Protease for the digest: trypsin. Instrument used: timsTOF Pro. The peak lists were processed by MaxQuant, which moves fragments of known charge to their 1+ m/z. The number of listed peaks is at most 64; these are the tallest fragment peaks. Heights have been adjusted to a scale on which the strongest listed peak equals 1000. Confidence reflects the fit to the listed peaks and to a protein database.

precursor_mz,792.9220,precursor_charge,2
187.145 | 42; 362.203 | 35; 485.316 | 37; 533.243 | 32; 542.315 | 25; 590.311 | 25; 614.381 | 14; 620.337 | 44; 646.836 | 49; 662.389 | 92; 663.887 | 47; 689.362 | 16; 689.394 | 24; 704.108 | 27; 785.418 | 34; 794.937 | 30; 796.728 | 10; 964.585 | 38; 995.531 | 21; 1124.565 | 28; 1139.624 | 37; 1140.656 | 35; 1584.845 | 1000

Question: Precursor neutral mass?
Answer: The value is 1583.829 Da, the product of (m/z − 1.00728) and 2.

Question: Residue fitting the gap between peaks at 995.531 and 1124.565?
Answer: The residue matching the gap of 129.034 is glutamate (E), residue mass 129.043.

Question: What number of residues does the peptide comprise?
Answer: 14 amino acid residues.

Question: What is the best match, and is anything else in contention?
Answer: TC[+57.0215]AISIHLVEVSQK
Match confidence: 99%

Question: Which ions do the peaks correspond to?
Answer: 362.203 y3, 533.243 b5, 590.311 y5, 646.836 b12-H2O++, 662.389 y12++, 689.394 y6, 995.531 b9, 1124.565 b10, 1139.624 y10, 1584.845 precursor